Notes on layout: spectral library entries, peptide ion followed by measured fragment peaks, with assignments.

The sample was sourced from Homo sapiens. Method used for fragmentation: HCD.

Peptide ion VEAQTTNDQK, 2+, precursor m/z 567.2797
> 201.12 | 100 (a2)
> 229.12 | 92 (b2)
> 905.44 | 63 (y8)
> 706.34 | 58 (y6)
> 284.01 | 41
> 275.17 | 26 (y2)
> 496.99 | 26
> 258.15 | 25 (y2-NH3)
> 507.98 | 24
> 479.97 | 24
> 817.38 | 23 (y7-NH3)
> 478.98 | 23
> 605.30 | 22 (y5)
> 200.10 | 16 (int AQ)
> 506.99 | 14
> 257.16 | 14 (y2-H2O)
> 870.40 | 9
> 409.96 | 9
> 213.99 | 9
> 504.25 | 9 (y4)
> 300.16 | 9 (b3)
> 464.97 | 8
> 183.11 | 8
> 183.08 | 8
> 834.40 | 7 (y7)
> 465.96 | 7
> 543.21 | 7
> 887.44 | 7 (y8-H2O)
> 311.14 | 6
> 129.10 | 6 (y1-H2O)
> 390.20 | 6 (y3)
> 301.15 | 6 (int AQT)
> 689.31 | 5 (y6-NH3)
> 688.32 | 5
> 175.12 | 5
> 445.17 | 5
> 147.11 | 5 (y1)
> 255.02 | 5
> 509.99 | 5
> 449.20 | 5
P(correct): 0.99

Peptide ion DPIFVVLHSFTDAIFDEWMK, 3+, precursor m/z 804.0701
> 855.38 | 100 (y6)
> 213.09 | 86 (b2)
> 326.17 | 75 (b3)
> 185.09 | 58 (a2)
> 1489.68 | 50 (y12)
> 1043.02 | 47 (y17^2+)
> 473.24 | 43 (b4)
> 120.08 | 40 (imm F)
> 708.31 | 37 (y5)
> 813.87 | 37 (y13^2+)
> 593.28 | 34 (y4)
> 969.48 | 33 (y16^2+)
> 159.09 | 32 (imm W)
> 1255.57 | 31 (y10)
> 1039.50 | 30 (y8)
> 278.16 | 28 (y2)
> 110.07 | 28 (imm H)
> 464.24 | 26 (y3)
> 183.15 | 26 (int PI-CO)
> 1154.52 | 25 (y9)
> 572.31 | 25 (b5)
> 968.46 | 25 (y7)
> 247.15 | 24 (int FV)
> 1402.65 | 24 (y11)
> 346.21 | 22 (int FVV)
> 147.11 | 20 (y1)
> 261.16 | 20 (int IF)
> 1099.56 | 19 (y18^2+)
> 308.16 | 18 (b3-H2O)
> 919.95 | 18 (y15^2+)
> 1626.73 | 18 (y13)
> 196.06 | 18
> 1046.54 | 17
> 596.36 | 17
> 1034.51 | 17 (y17-NH3^2+)
> 1442.74 | 16 (b13)
> 683.39 | 16
> 899.47 | 16
> 251.15 | 15 (int LH)
> 211.15 | 14 (int PI)
P(correct): 0.99

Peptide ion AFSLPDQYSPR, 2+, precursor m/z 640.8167
> 862.41 | 100 (y7)
> 288.13 | 38 (b3-H2O)
> 215.14 | 36
> 120.08 | 34 (imm F)
> 191.12 | 31 (a2)
> 306.15 | 29 (b3)
> 219.11 | 28 (b2)
> 197.13 | 26
> 134.99 | 26
> 1038.32 | 26
> 1062.52 | 25 (y9)
> 431.71 | 22 (y7^2+)
> 650.33 | 21 (y5)
> 136.08 | 19 (imm Y)
> 129.10 | 18
> 173.13 | 13 (int SL-CO)
> 801.33 | 12
> 1128.46 | 10
> 175.12 | 10 (y1)
> 147.11 | 8
> 765.35 | 8 (y6)
> 110.07 | 7
> 201.12 | 7 (int SL)
> 272.17 | 7 (y2)
> 975.49 | 7 (y8)
> 210.01 | 7
> 373.22 | 6
> 166.97 | 6
> 129.07 | 6
> 225.12 | 6
> 417.23 | 6
> 522.27 | 6 (y4)
> 859.41 | 5
> 904.34 | 5
> 359.20 | 5 (y3)
> 401.22 | 4 (b4-H2O)
> 221.51 | 4
> 102.06 | 4
> 130.09 | 4
> 213.09 | 4 (int PD)
P(correct): 0.99

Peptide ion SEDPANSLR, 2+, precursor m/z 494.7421
> 657.37 | 100 (y6)
> 189.09 | 41 (a2)
> 217.08 | 38 (b2)
> 772.40 | 36 (y7)
> 329.19 | 29 (y6^2+)
> 308.97 | 23
> 560.32 | 19 (y5)
> 489.28 | 17 (y4)
> 762.37 | 15
> 199.18 | 15
> 332.11 | 13 (b3)
> 129.10 | 11
> 171.08 | 9
> 747.36 | 8
> 154.05 | 8
> 175.12 | 8 (y1)
> 386.70 | 7 (y7^2+)
> 633.33 | 7
> 126.06 | 6
> 227.18 | 6
> 375.24 | 6 (y3)
> 744.36 | 5
> 215.14 | 4
> 465.74 | 4
> 136.08 | 3
> 213.09 | 3 (int DP)
> 218.15 | 2
> 310.97 | 2
> 444.78 | 2
> 314.10 | 2 (b3-H2O)
> 875.46 | 2
> 245.08 | 2 (int ED)
> 911.43 | 2
> 640.35 | 2 (y6-NH3)
> 217.06 | 2
> 333.18 | 2
> 453.98 | 2
> 374.22 | 2
> 486.25 | 2
> 591.28 | 2
P(correct): 0.99

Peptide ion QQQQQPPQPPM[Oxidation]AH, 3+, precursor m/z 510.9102
> 568.26 | 100 (y5)
> 323.17 | 47 (int QPP)
> 504.26 | 45 (y5-CH4SO)
> 623.29 | 36 (b5-H2O)
> 624.28 | 31 (b5-NH3)
> 212.14 | 27
> 368.16 | 27 (b3-NH3)
> 136.06 | 25
> 257.13 | 25 (b2)
> 641.30 | 25 (b5)
> 240.10 | 24 (b2-NH3)
> 152.06 | 24
> 385.18 | 22 (b3)
> 226.12 | 22 (int QP)
> 793.37 | 16 (y7)
> 156.08 | 14 (y1)
> 513.24 | 14 (b4)
> 471.20 | 14 (y4)
> 496.22 | 13 (b4-NH3)
> 890.42 | 11 (y8)
> 495.23 | 10 (b4-H2O)
> 239.12 | 10 (b2-H2O)
> 445.72 | 10 (y8^2+)
> 679.29 | 10 (y6-NH3)
> 606.27 | 9
> 115.09 | 7
> 195.11 | 7 (int PP)
> 351.13 | 7
> 111.04 | 7
> 348.07 | 7
> 607.26 | 7
> 311.26 | 7
> 367.17 | 7 (b3-H2O)
> 129.07 | 7
> 570.25 | 6
> 295.18 | 6
> 129.05 | 6
> 110.07 | 6 (imm H)
> 530.27 | 6
> 330.06 | 6
P(correct): 0.99